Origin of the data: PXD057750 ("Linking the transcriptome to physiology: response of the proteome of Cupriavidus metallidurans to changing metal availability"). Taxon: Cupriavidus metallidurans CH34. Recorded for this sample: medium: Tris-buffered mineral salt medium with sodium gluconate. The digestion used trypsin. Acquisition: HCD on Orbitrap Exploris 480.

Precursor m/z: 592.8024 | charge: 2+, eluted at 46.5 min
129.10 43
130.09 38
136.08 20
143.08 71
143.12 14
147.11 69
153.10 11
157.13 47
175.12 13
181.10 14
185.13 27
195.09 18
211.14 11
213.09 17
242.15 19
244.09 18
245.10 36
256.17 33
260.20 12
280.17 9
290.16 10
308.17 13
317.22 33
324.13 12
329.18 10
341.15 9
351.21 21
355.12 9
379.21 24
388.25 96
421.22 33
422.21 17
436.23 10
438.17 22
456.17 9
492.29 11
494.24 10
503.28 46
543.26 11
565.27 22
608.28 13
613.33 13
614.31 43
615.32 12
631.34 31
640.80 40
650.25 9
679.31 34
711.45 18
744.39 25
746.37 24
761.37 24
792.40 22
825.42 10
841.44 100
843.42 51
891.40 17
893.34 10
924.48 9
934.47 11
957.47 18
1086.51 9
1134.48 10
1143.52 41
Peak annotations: 175.12: y1, 744.39: y6, 841.44: y7, 421.22: y7^2, 543.26: y9^2, 924.48: y8-64
Peptide: VPM(ox)PPLTEER (confidence 0.90)
Modifications: oxidation on M3; Chemical formula: C51H85N13O17S; Theoretical neutral mass: 1183.5907 Da; Mass error: -0.4 ppm; Taxon: Cupriavidus metallidurans